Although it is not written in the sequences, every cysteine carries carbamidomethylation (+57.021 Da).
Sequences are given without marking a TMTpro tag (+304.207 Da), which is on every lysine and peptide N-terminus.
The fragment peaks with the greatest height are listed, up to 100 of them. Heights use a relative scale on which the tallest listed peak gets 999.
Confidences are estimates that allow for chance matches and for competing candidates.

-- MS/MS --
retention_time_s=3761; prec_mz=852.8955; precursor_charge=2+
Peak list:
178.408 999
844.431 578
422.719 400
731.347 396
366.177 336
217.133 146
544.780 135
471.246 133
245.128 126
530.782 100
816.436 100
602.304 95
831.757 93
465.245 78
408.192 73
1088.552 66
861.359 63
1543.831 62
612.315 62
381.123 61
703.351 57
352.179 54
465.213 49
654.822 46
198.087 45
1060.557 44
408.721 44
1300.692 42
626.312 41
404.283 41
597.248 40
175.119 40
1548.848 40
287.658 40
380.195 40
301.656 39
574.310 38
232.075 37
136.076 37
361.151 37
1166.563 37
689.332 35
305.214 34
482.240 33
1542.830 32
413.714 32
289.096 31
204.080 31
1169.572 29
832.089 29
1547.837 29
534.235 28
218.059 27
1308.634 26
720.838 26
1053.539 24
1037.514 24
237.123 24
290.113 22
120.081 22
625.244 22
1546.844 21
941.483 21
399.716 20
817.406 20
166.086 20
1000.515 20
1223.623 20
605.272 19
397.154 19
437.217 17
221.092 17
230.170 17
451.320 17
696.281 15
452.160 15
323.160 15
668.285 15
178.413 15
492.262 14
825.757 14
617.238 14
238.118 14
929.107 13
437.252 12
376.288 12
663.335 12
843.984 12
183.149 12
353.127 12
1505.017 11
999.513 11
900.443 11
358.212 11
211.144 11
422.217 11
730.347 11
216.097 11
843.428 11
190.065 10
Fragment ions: Imm-F at 120.081, Imm-Y at 136.076, y1 at 166.086, y2 at 237.123, internal GCA at 289.096, cleaved tag at 305.214, internal LPF at 358.212, internal HEL at 380.195, internal YGC at 381.123, y3 at 397.154, internal PFY at 408.192, a1 at 437.252, internal YGCA at 452.160, internal PFYG at 465.213, b1 at 465.245, b5++ at 471.246, b6++ at 544.780, a2 at 574.310, b2 at 602.304, y5 at 617.238, internal PFYGC at 625.244, b7++ at 626.312, b8++ at 654.822, internal PFYGCA at 696.281, a3 at 703.351, b3 at 731.347, a4 at 816.436, b4 at 844.431, y7 at 861.359, b5 at 941.483, a6 at 1060.557, b6 at 1088.552, b8 at 1308.634
Best match: CHELPFYGCAF
P(correct): 0.99
Elemental formula: C72[13C]7H110N16[15N]2O20S2 | Precursor mass error: +0.2 ppm | Share of listed intensity explained: 39% | Backbone bonds with an ion: 10 of 10 | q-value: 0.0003 | Protein match: FERM domain-containing protein 8 (FRMD8, Q9BZ67) | Position in protein: 261-271 | Species: Homo sapiens | Observed mass: 1703.776 Da | Order taken from the database: none

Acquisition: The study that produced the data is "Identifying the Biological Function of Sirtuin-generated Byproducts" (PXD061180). Species: Homo sapiens. HCT116 NP-40 lysates treated 30 min with 1 mM metabolite or water, heated 48-58 °C, soluble fraction pooled, SP3 trypsin/LysC digestion, TMTpro labelling, basic RP fractionation (12 fractions), nanoLC-MS/MS on Orbitrap Fusion Lumos, HCD MS2. Experimental condition: strain: HCT116; material: cell lysate; extract: soluble fraction after 48-58 °C heat gradient; multiplexed treatments: water control, O-acetyl-ADP-ribose, ADP-ribose, nicotinamide, NAD, AMP (1 mM each). Digest: trypsin. The instrument in this experiment was Orbitrap Fusion Lumos; ions were fragmented by HCD.